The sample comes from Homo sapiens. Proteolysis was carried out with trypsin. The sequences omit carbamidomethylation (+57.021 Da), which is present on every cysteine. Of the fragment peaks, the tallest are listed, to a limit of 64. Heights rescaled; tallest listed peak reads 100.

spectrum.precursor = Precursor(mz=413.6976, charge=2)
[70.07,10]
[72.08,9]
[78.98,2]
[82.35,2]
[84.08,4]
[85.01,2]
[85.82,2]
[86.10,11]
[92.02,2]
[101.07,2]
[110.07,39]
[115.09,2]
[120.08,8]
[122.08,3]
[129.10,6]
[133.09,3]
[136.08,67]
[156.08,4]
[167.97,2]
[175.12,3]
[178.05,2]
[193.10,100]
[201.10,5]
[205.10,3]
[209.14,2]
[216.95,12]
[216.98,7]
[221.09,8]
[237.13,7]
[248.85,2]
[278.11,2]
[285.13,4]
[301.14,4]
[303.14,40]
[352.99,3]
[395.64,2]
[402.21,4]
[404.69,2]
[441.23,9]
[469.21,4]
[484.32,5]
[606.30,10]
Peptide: GYGFVHF (0.75); or another sequence or form (0.25)
Ion assignments:
[70.07,10] [?]
[72.08,9] [imm. V]
[78.98,2] [?]
[82.35,2] [?]
[84.08,4] [?]
[85.01,2] [?]
[85.82,2] [?]
[86.10,11] [?]
[92.02,2] [?]
[101.07,2] [?]
[110.07,39] [imm. H]
[115.09,2] [?]
[120.08,8] [imm. F]
[122.08,3] [?]
[129.10,6] [?]
[133.09,3] [?]
[136.08,67] [imm. Y]
[156.08,4] [?]
[167.97,2] [?]
[175.12,3] [?]
[178.05,2] [?]
[193.10,100] [a2]
[201.10,5] [?]
[205.10,3] [internal GF]
[209.14,2] [internal VH-CO]
[216.95,12] [?]
[216.98,7] [?]
[221.09,8] [b2]
[237.13,7] [internal VH]
[248.85,2] [?]
[278.11,2] [b3]
[285.13,4] [y2-H2O]
[301.14,4] [?]
[303.14,40] [y2]
[352.99,3] [?]
[395.64,2] [?]
[402.21,4] [y3]
[404.69,2] [p-H2O++]
[441.23,9] [internal GFVH]
[469.21,4] [?]
[484.32,5] [?]
[606.30,10] [y5]